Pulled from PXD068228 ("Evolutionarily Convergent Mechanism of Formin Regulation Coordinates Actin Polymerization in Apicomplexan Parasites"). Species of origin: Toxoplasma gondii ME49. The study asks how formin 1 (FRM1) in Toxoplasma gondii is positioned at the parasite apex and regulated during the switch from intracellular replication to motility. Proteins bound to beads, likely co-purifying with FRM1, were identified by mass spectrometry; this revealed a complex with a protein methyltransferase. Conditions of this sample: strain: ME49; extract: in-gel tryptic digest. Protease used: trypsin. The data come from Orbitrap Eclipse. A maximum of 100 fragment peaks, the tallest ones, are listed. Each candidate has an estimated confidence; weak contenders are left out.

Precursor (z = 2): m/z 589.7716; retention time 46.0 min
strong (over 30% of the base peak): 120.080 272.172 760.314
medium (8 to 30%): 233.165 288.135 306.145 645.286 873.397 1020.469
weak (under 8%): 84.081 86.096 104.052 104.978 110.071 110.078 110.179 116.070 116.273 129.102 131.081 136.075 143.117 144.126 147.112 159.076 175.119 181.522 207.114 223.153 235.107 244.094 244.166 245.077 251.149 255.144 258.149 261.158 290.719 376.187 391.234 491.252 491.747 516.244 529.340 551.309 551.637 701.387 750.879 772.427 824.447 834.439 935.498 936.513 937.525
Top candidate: ASFLDEEDPR, high, 99%
Elemental formula: C50H75N13O20
Theoretical neutral mass: 1177.5251 Da
Precursor error: +3.0 ppm
Bonds covered: 7 of 9
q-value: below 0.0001
From protein: RNA recognition motif-containing protein (TGME49_304760, S8GDK9)
Position in protein: 441-450
Organism: Toxoplasma gondii
Measured neutral mass: 1177.529 Da
Ions assigned: 272.172 = y2 | 120.080 = immonium F | 760.314 = y6 | 873.397 = y7 | 288.135 = b3-H2O | 645.286 = y5 | 306.145 = b3 | 1020.469 = y8 | 175.119 = y1 | 516.244 = y4 | 86.096 = immonium L/I | 131.081 = a2 | 159.076 = b2 | 376.187 = internal-FLD | 235.107 = internal-SF | 207.114 = internal-SF-CO | 255.144 = y2-NH3 | 245.077 = internal-DE